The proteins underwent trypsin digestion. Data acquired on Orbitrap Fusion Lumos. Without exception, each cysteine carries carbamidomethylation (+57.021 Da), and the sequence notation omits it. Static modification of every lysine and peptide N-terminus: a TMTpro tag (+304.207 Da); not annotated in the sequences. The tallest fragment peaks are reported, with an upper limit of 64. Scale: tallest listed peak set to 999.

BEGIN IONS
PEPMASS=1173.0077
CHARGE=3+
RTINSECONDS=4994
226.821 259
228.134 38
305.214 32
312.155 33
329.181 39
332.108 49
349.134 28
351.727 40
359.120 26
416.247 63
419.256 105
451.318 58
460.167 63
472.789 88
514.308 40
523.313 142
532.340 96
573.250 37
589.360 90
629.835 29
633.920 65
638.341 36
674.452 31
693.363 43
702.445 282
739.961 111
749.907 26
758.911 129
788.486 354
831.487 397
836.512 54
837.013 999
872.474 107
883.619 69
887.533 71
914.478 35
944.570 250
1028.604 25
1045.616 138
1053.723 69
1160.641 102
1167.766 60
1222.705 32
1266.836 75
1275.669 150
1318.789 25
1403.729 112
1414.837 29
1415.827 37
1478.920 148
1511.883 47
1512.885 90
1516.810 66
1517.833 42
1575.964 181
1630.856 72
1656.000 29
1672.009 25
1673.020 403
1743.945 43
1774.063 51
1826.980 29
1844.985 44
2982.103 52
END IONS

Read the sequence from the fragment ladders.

Charge 3+ and m/z 1173.0077 put the neutral mass of the precursor at 3516.001 Da.

Beginning at water plus a proton (19.018), read the y ions from the C-terminus:
y1 451.318: +432.300 = K(+304.21)
y2 883.619: +432.301 = K(+304.21)
y4 1053.723: +170.104 = a gap that could be A + V, or G + L/I
y5 1167.766: +114.043 = N
y6 1266.836: +99.070 = V
y8 1478.920: +212.084 = a gap that could be D + P
y9 1575.964: +97.044 = P
y10 1673.020: +97.056 = P
y11 1774.063: +101.043 = T
MH+ minus the last y ion: 1742.95 = residues not identified by this step

b series from the N-terminal end, starting value H+ (1.007):
b1 419.256: +418.249 = N with the terminal +304.21
b2 532.340: +113.084 = L/I
b3 589.360: +57.020 = G
b4 702.445: +113.085 = L/I
b5 831.487: +129.042 = E
b6 944.570: +113.083 = L/I
b7 1045.616: +101.046 = T
b8 1160.641: +115.025 = D
b9 1275.669: +115.028 = D
b10 1403.729: +128.060 = Q
b11 1516.810: +113.081 = L/I
b12 1630.856: +114.046 = N
b13 1743.945: +113.089 = L/I
b14 1844.985: +101.040 = T

The steps fix NLGLELTDDQLNLTPP[212.084]VN[170.104]KK, where a mass stands for residues that they leave open. L = Leu or Ile.

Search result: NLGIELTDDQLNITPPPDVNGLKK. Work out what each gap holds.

The gap of 212.084 is PD, calculated 212.080.
The gap of 170.104 is GL, calculated 170.106.
The whole peptide comes to 3516.002 Da, against 3516.001 measured.

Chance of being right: 99%
Ions assigned: 228.13 -> int LN, 305.21 -> intact tag, 312.16 -> int PDV, 329.18 -> int NIT, 332.11 -> int TDD, 359.12 -> int DDQ, 419.26 -> b1, 451.32 -> y1, 460.17 -> int TDDQ, 532.34 -> b2, 589.36 -> b3, 633.92 -> y6²⁺, 674.45 -> a4, 702.45 -> b4, 739.96 -> y8²⁺, 788.49 -> y9²⁺, 831.49 -> b5, 837.01 -> y10²⁺, 883.62 -> y2, 887.53 -> y11²⁺, 944.57 -> b6, 1045.62 -> b7, 1053.72 -> y4, 1160.64 -> b8, 1167.77 -> y5, 1266.84 -> y6, 1275.67 -> b9, 1403.73 -> b10, 1478.92 -> y8, 1516.81 -> b11, 1575.96 -> y9, 1630.86 -> b12, 1656.00 -> y10-NH3, 1673.02 -> y10, 1743.95 -> b13, 1774.06 -> y11, 1826.98 -> b14-H2O, 1844.99 -> b14